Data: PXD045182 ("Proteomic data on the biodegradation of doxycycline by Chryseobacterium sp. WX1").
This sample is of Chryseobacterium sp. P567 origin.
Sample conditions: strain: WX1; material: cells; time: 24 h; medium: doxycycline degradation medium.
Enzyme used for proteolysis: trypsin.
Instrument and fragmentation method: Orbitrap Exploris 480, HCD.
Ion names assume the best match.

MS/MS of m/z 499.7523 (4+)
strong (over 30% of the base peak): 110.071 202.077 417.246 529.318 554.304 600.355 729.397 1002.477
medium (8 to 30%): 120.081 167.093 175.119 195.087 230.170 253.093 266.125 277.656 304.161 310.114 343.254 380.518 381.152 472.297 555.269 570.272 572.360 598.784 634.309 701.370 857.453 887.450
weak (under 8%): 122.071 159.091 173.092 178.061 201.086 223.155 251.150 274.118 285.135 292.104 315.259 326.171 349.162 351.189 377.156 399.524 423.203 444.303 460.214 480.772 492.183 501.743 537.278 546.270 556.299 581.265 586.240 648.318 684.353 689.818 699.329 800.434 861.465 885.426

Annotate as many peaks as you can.
Imm-H = 110.071, Imm-F = 120.081, Imm-W = 159.091, internal GH-CO = 167.093, internal AE-CO = 173.092, y1 = 175.119, internal GH = 195.087, internal AE = 201.086, internal HI-CO = 223.155, tag ion = 230.170, internal HI = 251.150, internal HD = 253.093, internal AGH = 266.125, y4 2+ = 277.656, internal FH = 285.135, y2 = 304.161, internal GHD = 310.114, a1 = 315.259, b1 = 343.254, y5 2+ = 351.189, y8 3+ = 380.518, internal AGHD = 381.152, y9 3+ = 399.524, y3 = 417.246, y10 3+ = 423.203, a2 = 444.303, b2 = 472.297, y7 2+ = 501.743, b3 = 529.318, y4-NH3 = 537.278, b9-H2O 2+ = 546.270, y4 = 554.304, b9 2+ = 555.269, y8 2+ = 570.272, a4 = 572.360, internal HDWF = 586.240, y9 2+ = 598.784, b4 = 600.355, b10 2+ = 648.318, y11-H2O 2+ = 689.818, y5 = 701.370, b5 = 729.397, b6 = 800.434, b7 = 857.453, y6 = 887.450, y7 = 1002.477

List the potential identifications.
[TMT6plex]-LEGAEAGHDWFHIER
Match confidence: almost certain
Alternative assignments: none close

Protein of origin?
HD domain-containing protein (EG352_10520, A0AAD0YTU4, Chryseobacterium indologenes), residues 16 to 30 (not unique: other genes encoding it, 4).

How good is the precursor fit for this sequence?
Theoretical m/z 499.7523; mass error 0.0 ppm.

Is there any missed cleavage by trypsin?
No, none.

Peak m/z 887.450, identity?
m/z 887.450 is y6: the last 6 residues (WFHIER), charge 1+.